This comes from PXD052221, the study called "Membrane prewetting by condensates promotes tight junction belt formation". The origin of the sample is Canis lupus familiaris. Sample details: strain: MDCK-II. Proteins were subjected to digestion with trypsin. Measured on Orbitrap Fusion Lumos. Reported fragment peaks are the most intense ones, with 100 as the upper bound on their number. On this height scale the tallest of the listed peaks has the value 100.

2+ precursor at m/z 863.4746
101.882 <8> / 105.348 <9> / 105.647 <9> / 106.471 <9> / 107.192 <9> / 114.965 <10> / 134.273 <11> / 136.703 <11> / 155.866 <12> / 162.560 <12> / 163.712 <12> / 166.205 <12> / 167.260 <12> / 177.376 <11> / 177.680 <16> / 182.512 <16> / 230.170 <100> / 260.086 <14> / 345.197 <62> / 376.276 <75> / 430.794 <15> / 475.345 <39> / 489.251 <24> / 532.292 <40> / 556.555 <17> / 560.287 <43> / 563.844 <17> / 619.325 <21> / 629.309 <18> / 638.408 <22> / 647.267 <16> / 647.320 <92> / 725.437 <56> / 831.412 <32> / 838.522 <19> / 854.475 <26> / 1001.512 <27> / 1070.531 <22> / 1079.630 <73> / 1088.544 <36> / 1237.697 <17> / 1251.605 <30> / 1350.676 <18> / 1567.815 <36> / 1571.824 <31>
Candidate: [TMT6plex]-DSGASPSGLSYVK[TMT6plex]
Match probability: 99%
Also possible: nothing close
Modified residues: a TMT 6/10/11-plex tag on the N-terminus and a TMT 6/10/11-plex tag on K13 | Theoretical neutral mass: 1724.9351 Da | Precursor error: -0.2 ppm | Intensity explained: 73% | Neutral mass: 1724.935 Da
Ions assigned:
230.170,intact tag
345.197,b_1
376.276,y_1
475.345,y_2
489.251,b_3
532.292,a_4
560.287,b_4
619.325,a_5
629.309,b_5-18
638.408,y_3
647.320,b_5
725.437,y_4
831.412,b_7
838.522,y_5
854.475,parent-18^2+
1001.512,b_9
1070.531,b_10-18
1079.630,y_8
1088.544,b_10
1237.697,y_10
1251.605,b_11
1350.676,b_12